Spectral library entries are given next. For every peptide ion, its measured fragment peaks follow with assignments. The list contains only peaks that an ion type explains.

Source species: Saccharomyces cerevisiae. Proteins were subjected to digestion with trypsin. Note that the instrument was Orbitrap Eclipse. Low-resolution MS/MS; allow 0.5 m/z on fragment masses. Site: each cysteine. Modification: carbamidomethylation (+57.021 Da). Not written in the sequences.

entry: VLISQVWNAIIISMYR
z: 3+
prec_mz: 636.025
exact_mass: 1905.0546
mz: [335.08, 338.13, 391.64, 469.14, 470.17, 506.15, 556.14, 557.19, 562.74, 669.28, 670.26, 675.82, 719.34, 775.90, 782.36, 783.34, 791.05, 847.81, 866.42, 895.47, 1011.47, 1012.40, 1124.61, 1125.56, 1237.59]
y: [12, 16, 26, 40, 11, 21, 98, 25, 72, 92, 33, 73, 55, 22, 100, 52, 23, 30, 7, 10, 50, 22, 46, 26, 15]
assignment: ["y5++", "y2", "y6++", "y3", "y3 isotope", "b9++", "y4", "y4 isotope", "b10++", "y5", "y5 isotope", "b12++", "b13++", "b14-H2O++", "y6", "y6 isotope", "y13++", "y14++", "b15++", "y7", "b9", "b9 isotope", "b10", "b10 isotope", "b11"]
ID confidence: 99%